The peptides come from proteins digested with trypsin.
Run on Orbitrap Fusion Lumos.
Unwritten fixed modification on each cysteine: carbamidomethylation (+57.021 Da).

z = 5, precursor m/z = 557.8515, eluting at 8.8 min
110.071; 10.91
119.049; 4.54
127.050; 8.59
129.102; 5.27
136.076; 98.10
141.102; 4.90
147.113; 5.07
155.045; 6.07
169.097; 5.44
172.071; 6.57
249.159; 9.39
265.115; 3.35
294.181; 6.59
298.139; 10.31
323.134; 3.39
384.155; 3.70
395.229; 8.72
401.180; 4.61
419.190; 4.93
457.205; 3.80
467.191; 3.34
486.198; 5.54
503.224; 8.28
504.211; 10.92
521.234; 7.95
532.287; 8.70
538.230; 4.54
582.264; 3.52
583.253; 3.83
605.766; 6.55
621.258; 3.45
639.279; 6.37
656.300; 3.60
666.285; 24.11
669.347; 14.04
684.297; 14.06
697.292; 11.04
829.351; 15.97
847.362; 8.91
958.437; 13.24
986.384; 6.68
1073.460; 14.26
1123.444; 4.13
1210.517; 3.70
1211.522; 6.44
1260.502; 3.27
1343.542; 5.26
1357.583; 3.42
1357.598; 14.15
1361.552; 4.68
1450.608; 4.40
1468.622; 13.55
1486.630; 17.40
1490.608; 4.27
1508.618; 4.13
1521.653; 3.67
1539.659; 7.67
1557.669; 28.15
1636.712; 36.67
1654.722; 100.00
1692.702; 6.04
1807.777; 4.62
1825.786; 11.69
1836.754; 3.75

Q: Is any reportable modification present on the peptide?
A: No, there is none to report.

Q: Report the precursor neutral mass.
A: It comes to 2784.221 Da, via (m/z − 1.00728) × 5.

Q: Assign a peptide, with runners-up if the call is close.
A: QATYGYYLGNPAEFHDSSDHHTFK (almost certain, 99%)

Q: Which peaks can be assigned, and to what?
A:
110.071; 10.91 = immonium H
119.049; 4.54 = unassigned
127.050; 8.59 = unassigned
129.102; 5.27 = y1-H2O
136.076; 98.10 = immonium Y
141.102; 4.90 = int PA-CO
147.113; 5.07 = y1
155.045; 6.07 = unassigned
169.097; 5.44 = int PA
172.071; 6.57 = int GN
249.159; 9.39 = unassigned
265.115; 3.35 = unassigned
294.181; 6.59 = y2
298.139; 10.31 = int PAE
323.134; 3.39 = unassigned
384.155; 3.70 = int YGY
395.229; 8.72 = y3
401.180; 4.61 = unassigned
419.190; 4.93 = unassigned
457.205; 3.80 = unassigned
467.191; 3.34 = unassigned
486.198; 5.54 = unassigned
503.224; 8.28 = b5-H2O
504.211; 10.92 = b5-NH3
521.234; 7.95 = b5
532.287; 8.70 = y4
538.230; 4.54 = unassigned
582.264; 3.52 = int PAEFH
583.253; 3.83 = unassigned
605.766; 6.55 = y10 2+
621.258; 3.45 = unassigned
639.279; 6.37 = unassigned
656.300; 3.60 = a6
666.285; 24.11 = b6-H2O
669.347; 14.04 = y5
684.297; 14.06 = b6
697.292; 11.04 = int PAEFHD
829.351; 15.97 = b7-H2O
847.362; 8.91 = b7
958.437; 13.24 = y8
986.384; 6.68 = unassigned
1073.460; 14.26 = y9
1123.444; 4.13 = unassigned
1210.517; 3.70 = y10
1211.522; 6.44 = unassigned
1260.502; 3.27 = unassigned
1343.542; 5.26 = unassigned
1357.583; 3.42 = unassigned
1357.598; 14.15 = y11
1361.552; 4.68 = unassigned
1450.608; 4.40 = unassigned
1468.622; 13.55 = y12-H2O
1486.630; 17.40 = y12
1490.608; 4.27 = unassigned
1508.618; 4.13 = unassigned
1521.653; 3.67 = unassigned
1539.659; 7.67 = y13-H2O
1557.669; 28.15 = y13
1636.712; 36.67 = y14-H2O
1654.722; 100.00 = y14
1692.702; 6.04 = unassigned
1807.777; 4.62 = y16-H2O
1825.786; 11.69 = y16
1836.754; 3.75 = unassigned

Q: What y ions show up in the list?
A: y1, y2, y3, y4, y5, y8, y9, y10, y11, y12, y13, y14 and y16.

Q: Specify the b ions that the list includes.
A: b5, b6 and b7.

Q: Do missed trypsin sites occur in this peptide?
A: It has none.